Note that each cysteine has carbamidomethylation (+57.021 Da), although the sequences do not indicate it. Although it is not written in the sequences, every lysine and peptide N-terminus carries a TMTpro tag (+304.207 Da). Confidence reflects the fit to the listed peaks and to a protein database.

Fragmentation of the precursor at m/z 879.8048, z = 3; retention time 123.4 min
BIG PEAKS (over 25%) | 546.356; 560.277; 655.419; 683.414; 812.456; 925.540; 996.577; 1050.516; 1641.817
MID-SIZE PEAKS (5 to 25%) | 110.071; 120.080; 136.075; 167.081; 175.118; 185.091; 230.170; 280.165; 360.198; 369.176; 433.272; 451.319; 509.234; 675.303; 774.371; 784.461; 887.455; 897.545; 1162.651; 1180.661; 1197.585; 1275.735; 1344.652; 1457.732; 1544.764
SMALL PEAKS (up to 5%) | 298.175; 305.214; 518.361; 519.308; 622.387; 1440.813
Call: QLHELAPSIFFYLVDAEQGR (secure, 99%)
Modified residues: only the fixed ones
Elemental formula: C116[13C]7H186N28[15N]2O34
Precursor mass error: +0.1 ppm
Explained intensity: 94%
Bonds covered: 17 of 19
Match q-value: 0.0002
Protein: ER membrane protein complex subunit 1 (Emc1, Q8C7X2)
Position in protein: 665-684
Residues the ladder does not order: A16-E17, Q18-G19
Assignments: 175.118 is y1, 360.198 is y3, 560.277 is y5, 675.303 is y6, 774.371 is y7, 887.455 is y8, 1050.516 is y9, 1197.585 is y10, 1344.652 is y11, 1457.732 is y12, 1544.764 is y13, 1641.817 is y14, 433.272 is b1, 546.356 is b2, 683.414 is b3, 812.456 is b4, 925.540 is b5, 996.577 is b6, 1180.661 is b8, 1440.813 is b10, 1162.651 is b8-H2O, 1275.735 is b9-H2O, 518.361 is a2, 655.419 is a3, 784.461 is a4, 897.545 is a5, 167.081 is PS-H2O internal, 185.091 is PS internal, 280.165 is PSI-H2O internal, 298.175 is PSI internal, 110.071 is imm(H), 120.080 is imm(F), 136.075 is imm(Y), 305.214 is cleaved tag

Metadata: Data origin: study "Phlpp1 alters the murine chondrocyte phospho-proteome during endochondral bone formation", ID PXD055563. Organism of origin: Mus musculus. Experimental condition: material: chondrocytes; extract: total protein (unenriched); fraction: 03. The digest was prepared with trypsin. Acquisition instrument: Orbitrap Fusion Lumos.